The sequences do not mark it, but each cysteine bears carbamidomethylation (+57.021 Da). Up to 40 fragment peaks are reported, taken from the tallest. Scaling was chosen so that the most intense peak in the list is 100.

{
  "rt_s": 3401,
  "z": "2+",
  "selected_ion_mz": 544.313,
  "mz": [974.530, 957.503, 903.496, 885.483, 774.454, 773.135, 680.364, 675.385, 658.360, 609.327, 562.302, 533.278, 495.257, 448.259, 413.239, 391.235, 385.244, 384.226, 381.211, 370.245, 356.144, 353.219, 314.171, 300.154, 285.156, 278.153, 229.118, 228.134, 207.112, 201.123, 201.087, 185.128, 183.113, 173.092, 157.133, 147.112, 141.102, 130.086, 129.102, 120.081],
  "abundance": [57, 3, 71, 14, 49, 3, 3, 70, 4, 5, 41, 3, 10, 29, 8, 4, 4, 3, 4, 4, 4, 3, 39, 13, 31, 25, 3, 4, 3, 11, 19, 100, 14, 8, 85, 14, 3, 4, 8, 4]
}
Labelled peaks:
147.112,y1+
278.153,y2+
391.235,y3+
448.259,y4+
562.302,y5+
675.385,y6+
774.454,y7+
903.496,y8+
974.530,y9+
185.128,b2+
314.171,b3+
413.239,b4+
129.102,y1-H2O+
130.086,y1-NH3+
658.360,y6-NH3+
885.483,y8-H2O+
957.503,y9-NH3+
680.364,b7-NH3+
157.133,a2+
385.244,a4+
173.092,int(AE-CO)
201.087,int(AE)
201.123,int(EV-CO)
228.134,int(LN)
229.118,int(EV)
285.156,int(LNG)
300.154,int(AEV)
384.226,int(VLNG)
Peptide call: IAEVLNGLMK
Confidence: secure, 99%
Modifications: none; Monoisotopic mass: 1086.6107 Da; Explained intensity: 92%; Bond coverage: 9 of 9; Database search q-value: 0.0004; Protein: Kinesin heavy chain isoform 5A (KIF5A, Q12840); Protein positions: 547-556; Organism: Homo sapiens; Observed mass: 1086.611 Da; Stretches of unproven order: none

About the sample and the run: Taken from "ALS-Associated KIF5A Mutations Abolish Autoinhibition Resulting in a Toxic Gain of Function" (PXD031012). In terms of species, the sample is from Homo sapiens. The sample: strain: SK-N-AS; material: cell lysate; treatment: anti-V5 immunoprecipitation; time: 24 h after transfection; extract: V5 immunoprecipitate eluate; method: nanoLC C18, positive mode, DDA, Q Exactive. Proteins were cut into peptides with trypsin.